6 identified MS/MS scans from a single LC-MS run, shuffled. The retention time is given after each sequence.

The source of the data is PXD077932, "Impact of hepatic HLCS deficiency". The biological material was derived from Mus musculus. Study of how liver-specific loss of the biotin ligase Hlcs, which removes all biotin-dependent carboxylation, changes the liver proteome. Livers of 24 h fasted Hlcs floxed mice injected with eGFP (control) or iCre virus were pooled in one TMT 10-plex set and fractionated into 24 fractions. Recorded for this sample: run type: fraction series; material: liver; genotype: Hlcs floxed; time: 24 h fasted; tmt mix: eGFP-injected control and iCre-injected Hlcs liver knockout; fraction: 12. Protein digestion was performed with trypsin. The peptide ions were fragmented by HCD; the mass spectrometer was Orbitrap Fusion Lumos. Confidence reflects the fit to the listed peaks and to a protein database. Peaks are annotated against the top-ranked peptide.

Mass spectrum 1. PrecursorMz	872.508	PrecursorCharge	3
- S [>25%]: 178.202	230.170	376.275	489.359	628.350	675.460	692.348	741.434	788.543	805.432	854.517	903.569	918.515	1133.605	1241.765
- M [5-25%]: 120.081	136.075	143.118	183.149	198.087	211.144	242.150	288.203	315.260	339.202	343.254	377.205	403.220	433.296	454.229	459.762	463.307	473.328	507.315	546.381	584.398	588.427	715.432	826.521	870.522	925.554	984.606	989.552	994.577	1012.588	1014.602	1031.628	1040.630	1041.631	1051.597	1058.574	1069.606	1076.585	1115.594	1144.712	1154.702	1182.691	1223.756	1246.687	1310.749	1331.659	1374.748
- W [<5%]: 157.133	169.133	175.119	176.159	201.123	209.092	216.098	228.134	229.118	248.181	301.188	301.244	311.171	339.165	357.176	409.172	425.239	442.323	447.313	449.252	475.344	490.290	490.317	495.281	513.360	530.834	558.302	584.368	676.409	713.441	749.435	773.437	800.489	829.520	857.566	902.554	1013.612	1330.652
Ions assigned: y1 = 376.275; y2 = 489.359; y3 = 588.427; y4 = 675.460; y5 = 788.543; y6 = 903.569; y7 = 1031.628; y8 = 1144.712; y9 = 1241.765; b1 = 377.205; b2 = 490.290; b4 = 692.348; b5 = 805.432; b6 = 918.515; b7 = 989.552; b8 = 1076.585; b9 = 1133.605; b10 = 1246.687; b11 = 1374.748; y7-H2O = 1013.612; y7-NH3 = 1014.602; y7-H2O^2+ = 507.315; y9-H2O = 1223.756; y10-H2O^2+ = 676.409; b4-CH4SO = 628.350; b5-CH4SO = 741.434; b6-CH4SO = 854.517; b7-CH4SO = 925.554; b8-CH4SO = 1012.588; b8-H2O = 1058.574; b9-CH4SO = 1069.606; b9-H2O = 1115.594; b10-CH4SO = 1182.691; b11-CH4SO = 1310.749; int(PL-CO) = 183.149; int(ASG-H2O) = 198.087; int(IS) = 201.123; int(PL) = 211.144; int(ASG) = 216.098; int(DL) = 229.118; int(IQ) = 242.150; int(IQP) = 339.202; int(LQN(+0.98)) = 357.176; int(PLQN(+0.98)) = 454.229; cleaved tag = 230.170
Match: (+229.16)-M(+15.99)ISDLIASGIQPLQN(+0.98)LSVLK(+229.16) (prob. 0.99)
Retention time: 77.2 min

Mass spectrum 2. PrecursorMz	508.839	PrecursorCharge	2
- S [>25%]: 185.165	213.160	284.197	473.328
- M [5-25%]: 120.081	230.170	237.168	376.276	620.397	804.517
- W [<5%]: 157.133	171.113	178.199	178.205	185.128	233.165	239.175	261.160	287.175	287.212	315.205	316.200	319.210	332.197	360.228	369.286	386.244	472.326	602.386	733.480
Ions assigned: y1 = 376.276; y2 = 473.328; y3 = 620.397; y4 = 733.480; y5 = 804.517; b2 = 213.160; b3 = 284.197; y3-H2O = 602.386; a2 = 185.165; int(AL-CO) = 157.133; int(VA) = 171.113; int(AL) = 185.128; int(LF-CO) = 233.165; int(LF) = 261.160; int(ALF) = 332.197; immonium F = 120.081; cleaved tag = 230.170
Match: IVALFPK(+229.16) (prob. 0.99)
Retention time: 57.5 min

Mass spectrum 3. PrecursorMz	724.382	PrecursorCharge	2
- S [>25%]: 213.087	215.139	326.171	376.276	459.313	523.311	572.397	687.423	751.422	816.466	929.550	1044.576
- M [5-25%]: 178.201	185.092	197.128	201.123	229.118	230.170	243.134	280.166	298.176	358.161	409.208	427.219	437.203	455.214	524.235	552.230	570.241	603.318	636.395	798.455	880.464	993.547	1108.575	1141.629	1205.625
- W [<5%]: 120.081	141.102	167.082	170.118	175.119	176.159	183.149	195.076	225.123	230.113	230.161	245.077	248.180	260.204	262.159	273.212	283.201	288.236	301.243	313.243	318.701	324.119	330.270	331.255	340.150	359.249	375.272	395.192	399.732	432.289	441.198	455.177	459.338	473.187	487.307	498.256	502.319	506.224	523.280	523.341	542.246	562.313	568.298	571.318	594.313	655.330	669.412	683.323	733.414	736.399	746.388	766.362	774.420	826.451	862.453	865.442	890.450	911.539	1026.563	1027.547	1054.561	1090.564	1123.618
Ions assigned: y1 = 376.276; y2 = 523.311; y3 = 636.395; y4 = 751.422; y5 = 880.464; y6 = 993.547; y7 = 1108.575; y8 = 1205.625; y8^2+ = 603.318; b2 = 243.134; b4 = 455.214; b5 = 568.298; y1-NH3 = 359.249; y2-CH4SO = 459.313; y3-CH4SO = 572.397; y4-CH4SO = 687.423; y4-H2O = 733.414; y5-CH4SO = 816.466; y5-H2O = 862.453; y6-CH4SO = 929.550; y7-CH4SO = 1044.576; y7-H2O = 1090.564; y8-CH4SO = 1141.629; y8-CH4SO^2+ = 571.318; y8-H2O^2+ = 594.313; b2-H2O = 225.123; b4-H2O = 437.203; a2 = 215.139; a4 = 427.219; int(LPD) = 326.171; int(DLE-H2O) = 340.150; int(DLE) = 358.161; int(DLED) = 473.187; int(PDLED) = 570.241; int(PDLEDL) = 683.323; cleaved tag = 230.170
Match: ELPDLEDLM(+15.99)K(+229.16) (prob. 0.99)
Retention time: 60.9 min

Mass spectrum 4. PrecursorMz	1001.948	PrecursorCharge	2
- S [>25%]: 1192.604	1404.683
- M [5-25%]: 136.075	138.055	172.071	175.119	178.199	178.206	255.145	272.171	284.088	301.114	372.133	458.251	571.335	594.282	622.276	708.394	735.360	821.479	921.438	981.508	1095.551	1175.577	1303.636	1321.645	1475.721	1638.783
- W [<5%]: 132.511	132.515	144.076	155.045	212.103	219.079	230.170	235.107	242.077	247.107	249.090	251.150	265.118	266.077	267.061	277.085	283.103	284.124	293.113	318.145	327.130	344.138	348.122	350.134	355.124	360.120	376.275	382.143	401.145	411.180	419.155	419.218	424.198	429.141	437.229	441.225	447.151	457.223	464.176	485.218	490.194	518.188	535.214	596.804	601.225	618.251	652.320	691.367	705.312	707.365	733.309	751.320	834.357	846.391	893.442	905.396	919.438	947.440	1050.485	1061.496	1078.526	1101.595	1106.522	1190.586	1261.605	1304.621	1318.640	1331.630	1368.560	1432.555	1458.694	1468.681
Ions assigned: y1 = 175.119; y2 = 272.171; y3 = 458.251; y4 = 571.335; y5 = 708.394; y6 = 821.479; y7 = 981.508; y8 = 1095.551; y9 = 1192.604; y9^2+ = 596.804; y10 = 1321.645; y11 = 1468.681; b2 = 172.071; b3 = 301.114; b4 = 464.176; b5 = 535.214; b12 = 1432.555; y2-NH3 = 255.145; y3-NH3 = 441.225; y5-NH3 = 691.367; y8-NH3 = 1078.526; y9-NH3 = 1175.577; y10-H2O = 1303.636; y10-NH3 = 1304.621; y10-H2O^2+ = 652.320; y11-CH4SO = 1404.683; y12-CH4SO = 1475.721; y13-CH4SO = 1638.783; b2-NH3 = 155.045; b3-H2O = 283.103; b3-NH3 = 284.088; b4-NH3 = 447.151; b5-NH3 = 518.188; b6-CH4SO = 618.251; b12-CH4SO = 1368.560; a2 = 144.076; int(PN) = 212.103; int(AM(+15.99)) = 219.079; int(YA) = 235.107; int(M(+15.99)E-CO) = 249.090; int(LH) = 251.150; int(EY-CO) = 265.118; int(M(+15.99)E) = 277.085; int(EY) = 293.113; int(AM(+15.99)E) = 348.122; int(GEY) = 350.134; int(PNC(+57.02)) = 372.133; int(YAM(+15.99)) = 382.143; int(C(+57.02)LH) = 411.180; int(HIW) = 437.229; int(PNC(+57.02)L) = 485.218; int(PNC(+57.02)LH) = 622.276; int(PNC(+57.02)LHI) = 735.360; immonium Y = 136.075
Match: NGEYAM(+15.99)EPNC(+57.02)LHIWPR (prob. 0.99)
Retention time: 54.3 min

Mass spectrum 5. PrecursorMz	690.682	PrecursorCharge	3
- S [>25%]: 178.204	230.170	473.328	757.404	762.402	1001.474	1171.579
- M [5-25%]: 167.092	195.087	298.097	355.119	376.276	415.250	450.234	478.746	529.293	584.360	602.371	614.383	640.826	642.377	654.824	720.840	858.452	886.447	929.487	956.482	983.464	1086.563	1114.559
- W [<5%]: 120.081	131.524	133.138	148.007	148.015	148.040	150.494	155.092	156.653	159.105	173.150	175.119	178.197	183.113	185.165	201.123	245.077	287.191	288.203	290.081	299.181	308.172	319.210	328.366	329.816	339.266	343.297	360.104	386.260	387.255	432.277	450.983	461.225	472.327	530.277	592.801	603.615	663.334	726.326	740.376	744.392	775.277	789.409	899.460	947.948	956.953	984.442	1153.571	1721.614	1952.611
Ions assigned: y1 = 376.276; y2 = 473.328; y3 = 602.371; y4 = 762.402; y5 = 899.460; y5^2+ = 450.234; y6 = 956.482; y6^2+ = 478.746; y8^2+ = 592.801; b1 = 287.191; b2 = 415.250; b3 = 529.293; b4 = 642.377; b5 = 757.404; b6 = 886.447; b7 = 1001.474; b8 = 1114.559; b9 = 1171.579; b10^2+ = 654.824; y3-H2O = 584.360; y4-H2O = 744.392; b5-NH3 = 740.376; b7-H2O = 983.464; b7-NH3 = 984.442; b9-H2O = 1153.571; b11-NH3^2+ = 726.326; a2 = 387.255; a4 = 614.383; a6 = 858.452; a8 = 1086.563; int(GH-CO) = 167.092; int(GH) = 195.087; int(DE) = 245.077; int(C(+57.02)E) = 290.081; int(HC(+57.02)) = 298.097; int(LGH) = 308.172; int(GHC(+57.02)) = 355.119; int(DED) = 360.104; cleaved tag = 230.170
Match: (+229.16)-GQNLDEDLGHC(+57.02)EPK(+229.16) (prob. 0.99)
Retention time: 41.7 min

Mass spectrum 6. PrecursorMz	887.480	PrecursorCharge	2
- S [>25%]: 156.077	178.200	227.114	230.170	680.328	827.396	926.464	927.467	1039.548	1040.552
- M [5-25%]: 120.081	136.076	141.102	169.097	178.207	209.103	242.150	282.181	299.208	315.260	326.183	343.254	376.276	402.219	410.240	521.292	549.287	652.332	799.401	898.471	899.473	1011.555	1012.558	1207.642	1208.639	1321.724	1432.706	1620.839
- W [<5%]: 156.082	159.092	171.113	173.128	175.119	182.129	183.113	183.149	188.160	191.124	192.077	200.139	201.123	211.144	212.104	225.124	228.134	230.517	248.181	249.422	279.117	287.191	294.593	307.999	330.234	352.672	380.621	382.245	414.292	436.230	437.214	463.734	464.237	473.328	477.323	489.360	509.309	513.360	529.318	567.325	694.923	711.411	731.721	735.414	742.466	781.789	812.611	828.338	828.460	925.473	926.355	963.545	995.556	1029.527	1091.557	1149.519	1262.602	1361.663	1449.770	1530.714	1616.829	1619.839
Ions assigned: y1 = 156.077; y2 = 227.114; y3 = 326.183; y5 = 567.325; y7 = 735.414; b1 = 287.191; b2 = 402.219; b3 = 549.287; b4 = 680.328; b5 = 827.396; b6 = 926.464; b7 = 1039.548; b9 = 1207.642; y2-H2O = 209.103; y4-H2O = 436.230; y4-NH3 = 437.214; y11-NH3 = 1208.639; a3 = 521.292; a4 = 652.332; a5 = 799.401; a6 = 898.471; a7 = 1011.555; int(PA-CO) = 141.102; int(PA) = 169.097; int(VA) = 171.113; int(IP-CO) = 183.149; int(QV-CO) = 200.139; int(IP) = 211.144; int(QV) = 228.134; int(LQ) = 242.150; int(FM) = 279.117; int(IPA) = 282.181; int(PALQ) = 410.240; int(PALQV) = 509.309; immonium F = 120.081; cleaved tag = 230.170; b6 13C = 927.467
Match: (+229.16)-GDFMFVIPALQVAH (prob. 0.99)
Retention time: 77.3 min